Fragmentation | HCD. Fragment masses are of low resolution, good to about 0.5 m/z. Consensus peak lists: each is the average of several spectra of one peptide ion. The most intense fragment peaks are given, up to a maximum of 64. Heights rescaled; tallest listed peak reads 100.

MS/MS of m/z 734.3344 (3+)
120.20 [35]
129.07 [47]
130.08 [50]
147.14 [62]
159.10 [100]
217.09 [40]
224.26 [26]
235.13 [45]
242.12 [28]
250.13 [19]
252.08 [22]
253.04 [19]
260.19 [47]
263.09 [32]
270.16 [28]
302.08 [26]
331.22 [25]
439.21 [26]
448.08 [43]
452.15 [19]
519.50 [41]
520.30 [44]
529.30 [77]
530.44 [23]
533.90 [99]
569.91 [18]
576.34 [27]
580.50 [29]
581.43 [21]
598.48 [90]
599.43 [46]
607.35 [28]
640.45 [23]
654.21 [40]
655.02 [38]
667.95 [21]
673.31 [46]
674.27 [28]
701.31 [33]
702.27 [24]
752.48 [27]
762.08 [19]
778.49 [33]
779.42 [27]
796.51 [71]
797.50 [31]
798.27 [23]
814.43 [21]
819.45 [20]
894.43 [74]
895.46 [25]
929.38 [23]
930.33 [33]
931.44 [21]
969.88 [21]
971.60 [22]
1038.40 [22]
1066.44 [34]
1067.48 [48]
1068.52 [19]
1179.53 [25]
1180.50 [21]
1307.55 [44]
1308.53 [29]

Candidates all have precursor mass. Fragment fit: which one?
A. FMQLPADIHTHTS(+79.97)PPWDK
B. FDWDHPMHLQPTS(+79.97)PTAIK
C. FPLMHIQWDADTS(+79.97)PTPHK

Result: B, FDWDHPMHLQPTS(+79.97)PTAIK. Matched b and y ions per candidate: 4 for A, 21 for B and 3 for C.

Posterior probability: 95%
Marked peaks:
W immonium	159.10
b8²⁺	533.90
y5	529.30
y8	894.43
y8-H3PO4	796.51
y1	147.14
y2	260.19
y1-H2O	129.07
a2	235.13
b10	1307.55
y10-H3PO4²⁺	519.50
b10²⁺	654.21
F immonium	120.20
b8	1066.44
b5	701.31
b2	263.09
y8-H3PO4+i	797.50
b10+i	1308.53
y2-H2O	242.12
y8+i	895.46
b9	1179.53
y3	331.22
y5+i	530.44
b7	929.38
a8	1038.40
b16²⁺	971.60
b9+i	1180.50
y16²⁺	969.88
y14²⁺	819.45